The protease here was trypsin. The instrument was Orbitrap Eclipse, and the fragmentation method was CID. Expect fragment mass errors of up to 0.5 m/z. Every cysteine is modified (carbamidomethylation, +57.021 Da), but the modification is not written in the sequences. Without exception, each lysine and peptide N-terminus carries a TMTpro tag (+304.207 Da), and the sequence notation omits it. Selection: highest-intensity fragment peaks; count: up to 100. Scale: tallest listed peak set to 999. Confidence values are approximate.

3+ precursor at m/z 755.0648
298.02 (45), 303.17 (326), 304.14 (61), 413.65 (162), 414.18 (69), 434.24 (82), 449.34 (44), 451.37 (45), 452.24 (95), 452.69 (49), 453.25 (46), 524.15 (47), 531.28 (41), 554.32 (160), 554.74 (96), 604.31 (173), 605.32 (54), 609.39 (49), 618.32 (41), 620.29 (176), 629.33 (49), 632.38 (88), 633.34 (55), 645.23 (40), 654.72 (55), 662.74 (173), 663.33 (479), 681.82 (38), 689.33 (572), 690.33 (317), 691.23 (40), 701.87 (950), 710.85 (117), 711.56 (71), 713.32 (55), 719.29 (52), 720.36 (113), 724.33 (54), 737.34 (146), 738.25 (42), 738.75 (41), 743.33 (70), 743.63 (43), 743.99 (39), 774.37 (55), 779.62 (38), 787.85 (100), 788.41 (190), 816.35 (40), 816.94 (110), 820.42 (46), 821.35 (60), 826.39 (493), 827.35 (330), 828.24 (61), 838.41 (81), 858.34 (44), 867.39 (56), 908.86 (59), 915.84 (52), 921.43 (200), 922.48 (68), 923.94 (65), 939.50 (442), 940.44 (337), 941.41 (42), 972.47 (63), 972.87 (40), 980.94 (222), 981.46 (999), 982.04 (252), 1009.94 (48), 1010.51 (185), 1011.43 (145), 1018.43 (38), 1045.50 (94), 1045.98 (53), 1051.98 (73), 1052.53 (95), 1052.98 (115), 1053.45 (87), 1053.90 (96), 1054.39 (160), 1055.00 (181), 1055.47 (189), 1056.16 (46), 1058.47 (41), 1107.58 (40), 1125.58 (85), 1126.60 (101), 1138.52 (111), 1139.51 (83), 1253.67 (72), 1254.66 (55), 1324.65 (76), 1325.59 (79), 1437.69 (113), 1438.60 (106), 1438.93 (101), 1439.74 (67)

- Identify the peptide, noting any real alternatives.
  EGLFSTWQALHGTLDGAR
Match confidence: 0.99

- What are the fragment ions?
  303.17	y3
413.65	y8^2+
434.24	b1
531.28	y5
554.32	y15^3+ or b7-H2O^2+
604.31	b3
605.32	b3 M+1
632.38	y6
662.74	y12^2+ or b9^2+
689.33	y7
690.33	y7 M+1
713.32	y13^2+
788.41	b11^2+
816.35	b12^2+
820.42	b5-H2O
826.39	y8
827.35	y8 M+1
838.41	b5
921.43	b6-H2O or y9-H2O
939.50	y9 or b6
981.46	b15^2+
1010.51	y10
1011.43	y10 M+1
1045.50	b17^2+
1107.58	b7-H2O
1125.58	b7
1138.52	y11
1139.51	y11 M+1
1253.67	b8
1254.66	b8 M+1
1437.69	b10
1438.60	b10 M+1

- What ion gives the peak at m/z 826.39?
  Identity of m/z 826.39: y8 - the last 8 residues (HGTLDGAR), charge 1+.